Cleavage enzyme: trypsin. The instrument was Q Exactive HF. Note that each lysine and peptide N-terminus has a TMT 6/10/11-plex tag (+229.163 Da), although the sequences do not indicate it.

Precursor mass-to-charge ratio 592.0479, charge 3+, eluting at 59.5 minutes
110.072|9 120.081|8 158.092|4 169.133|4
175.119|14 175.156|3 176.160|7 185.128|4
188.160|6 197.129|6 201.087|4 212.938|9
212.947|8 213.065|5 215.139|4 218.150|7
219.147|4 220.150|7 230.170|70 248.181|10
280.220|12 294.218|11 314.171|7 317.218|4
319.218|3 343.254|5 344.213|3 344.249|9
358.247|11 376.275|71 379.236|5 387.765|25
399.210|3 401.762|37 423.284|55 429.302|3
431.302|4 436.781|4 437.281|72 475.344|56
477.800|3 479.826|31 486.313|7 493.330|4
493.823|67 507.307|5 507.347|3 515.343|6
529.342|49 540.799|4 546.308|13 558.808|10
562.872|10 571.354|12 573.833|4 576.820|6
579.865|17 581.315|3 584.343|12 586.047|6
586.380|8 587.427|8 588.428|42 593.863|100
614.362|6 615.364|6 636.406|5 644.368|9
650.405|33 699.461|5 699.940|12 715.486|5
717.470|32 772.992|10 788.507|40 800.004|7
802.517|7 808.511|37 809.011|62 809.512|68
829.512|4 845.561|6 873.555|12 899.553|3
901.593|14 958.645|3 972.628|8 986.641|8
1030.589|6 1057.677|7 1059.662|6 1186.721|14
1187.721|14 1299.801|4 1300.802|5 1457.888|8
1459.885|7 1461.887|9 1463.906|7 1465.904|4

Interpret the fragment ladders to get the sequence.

The precursor ion at m/z 592.0479 carries charge 3+, so its neutral mass is 1773.122 Da.

y ladder (C-terminus first), start = water + proton (19.018):
y1 376.275: +357.257 = K(+229.16)
y2 475.344: +99.069 = V
y3 588.428: +113.084 = L/I
y4 717.470: +129.042 = E
y5 788.507: +71.037 = A
y6 901.593: +113.086 = L/I
y7 972.628: +71.035 = A
y8 1059.662: +87.034 = S
y9 1187.721: +128.059 = Q
MH+ - last y ion: 586.41 = K(+229.16) with the terminal +229.16

b fragments, read from the N-terminus, starting with one proton (1.007):
b1 587.427: +586.420 = K(+229.16) with the terminal +229.16
b2 715.486: +128.059 = Q
b3 802.517: +87.031 = S
b4 873.555: +71.038 = A
b5 986.641: +113.086 = L/I
b6 1057.677: +71.036 = A
b7 1186.721: +129.044 = E
b8 1299.801: +113.080 = L/I
The last b ion falls 456.32 short of MH+ minus water, which corresponds to a gap that could be K(+229.16) + V

The assignment is KQSALAELVK, and calculation gives its mass as 1773.133 Da. These steps cannot tell L from I.

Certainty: 99%
Marked peaks: y1 at 376.275 | y2 at 475.344 | y3 at 588.428 | y4 at 717.470 | y5 at 788.507 | y6 at 901.593 | y7 at 972.628 | y8 at 1059.662 | y9 at 1187.721 | b1 at 587.427 | b1++ at 294.218 | b2 at 715.486 | b2++ at 358.247 | b3 at 802.517 | b3++ at 401.762 | b4 at 873.555 | b4++ at 437.281 | b5 at 986.641 | b5++ at 493.823 | b6 at 1057.677 | b6++ at 529.342 | b7 at 1186.721 | b7++ at 593.863 | b8 at 1299.801 | b8++ at 650.405 | b9++ at 699.940 | y4-H2O at 699.461 | a4 at 845.561 | a5 at 958.645 | precursor-H2O+++ at 586.047 | precursor-NH3+++ at 586.380 | internal AL at 185.128 | internal AE at 201.087 | internal LAE at 314.171 | intact tag at 230.170 | b8 iso1 at 1300.802